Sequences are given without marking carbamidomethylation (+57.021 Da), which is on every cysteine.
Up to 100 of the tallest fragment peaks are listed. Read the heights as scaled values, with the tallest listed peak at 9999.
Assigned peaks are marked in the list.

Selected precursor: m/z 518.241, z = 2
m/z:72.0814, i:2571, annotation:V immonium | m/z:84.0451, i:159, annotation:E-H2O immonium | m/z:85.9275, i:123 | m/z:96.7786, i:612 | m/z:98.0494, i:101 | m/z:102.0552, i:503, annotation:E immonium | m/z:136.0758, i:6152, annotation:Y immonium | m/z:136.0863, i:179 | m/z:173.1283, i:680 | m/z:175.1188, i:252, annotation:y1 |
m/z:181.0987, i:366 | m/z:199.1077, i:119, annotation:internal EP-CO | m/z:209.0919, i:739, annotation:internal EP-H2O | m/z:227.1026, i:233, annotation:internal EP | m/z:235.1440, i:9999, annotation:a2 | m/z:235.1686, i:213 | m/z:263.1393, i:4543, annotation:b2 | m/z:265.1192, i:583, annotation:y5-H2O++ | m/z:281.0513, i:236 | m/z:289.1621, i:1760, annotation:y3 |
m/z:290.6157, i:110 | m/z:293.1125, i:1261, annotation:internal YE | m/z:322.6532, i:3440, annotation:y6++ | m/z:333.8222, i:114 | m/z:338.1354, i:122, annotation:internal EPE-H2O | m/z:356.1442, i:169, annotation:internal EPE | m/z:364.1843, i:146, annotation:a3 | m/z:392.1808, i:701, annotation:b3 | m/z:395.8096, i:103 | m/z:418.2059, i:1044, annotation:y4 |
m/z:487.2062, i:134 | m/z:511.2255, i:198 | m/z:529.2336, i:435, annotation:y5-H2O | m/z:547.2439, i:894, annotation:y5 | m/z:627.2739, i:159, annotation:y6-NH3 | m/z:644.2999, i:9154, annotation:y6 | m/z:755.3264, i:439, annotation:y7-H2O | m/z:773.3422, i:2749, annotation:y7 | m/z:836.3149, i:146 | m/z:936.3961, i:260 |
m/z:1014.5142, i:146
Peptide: VYEPEEGGR, probability 99%
Molecular formula: C44H66N12O17; Intensity explained: 93%; Bond coverage: 6 of 8; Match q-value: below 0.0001; From protein: Outer membrane protease OmpP (ompP, P34210); Measured neutral mass: 1034.467 Da; Order not shown by the fragments: V1-Y2

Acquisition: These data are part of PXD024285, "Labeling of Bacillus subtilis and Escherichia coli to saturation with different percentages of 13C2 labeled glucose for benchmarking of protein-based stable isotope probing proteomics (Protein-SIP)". Species listed for the study: Escherichia coli and Bacillus subtilis subsp. subtilis 6051-HGW. The protease here was trypsin. The fragmentation method was HCD, and the measurements were made on Q Exactive Plus.